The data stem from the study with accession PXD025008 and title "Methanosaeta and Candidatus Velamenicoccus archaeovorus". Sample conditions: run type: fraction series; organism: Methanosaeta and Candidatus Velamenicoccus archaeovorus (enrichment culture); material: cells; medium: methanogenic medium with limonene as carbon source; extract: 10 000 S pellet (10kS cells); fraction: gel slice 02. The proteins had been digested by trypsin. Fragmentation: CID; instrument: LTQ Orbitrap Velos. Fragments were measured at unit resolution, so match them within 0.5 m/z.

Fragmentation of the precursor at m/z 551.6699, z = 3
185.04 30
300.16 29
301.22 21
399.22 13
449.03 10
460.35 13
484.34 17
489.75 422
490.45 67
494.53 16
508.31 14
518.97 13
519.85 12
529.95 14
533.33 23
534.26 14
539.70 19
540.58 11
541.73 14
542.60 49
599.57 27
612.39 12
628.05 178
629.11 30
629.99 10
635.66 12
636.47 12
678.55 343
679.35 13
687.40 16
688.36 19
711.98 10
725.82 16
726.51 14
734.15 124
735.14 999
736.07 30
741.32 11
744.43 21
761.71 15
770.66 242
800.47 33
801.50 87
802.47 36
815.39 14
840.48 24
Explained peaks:
- b2, 185.04
- y15+++, 490.45
- y12++, 599.57
- y13++, 628.05
- y14++, 678.55
- y15++, 735.14
- y7, 744.43
- y16++, 770.66
Peptide: IAITGIGIVAPSGIDKK [99%]
Calculated mass: 1651.9873 Da
Matched intensity: 60%
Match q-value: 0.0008
Precursor neutral mass: 1651.988 Da
Residues the ladder does not order: I6-A10, P11-K17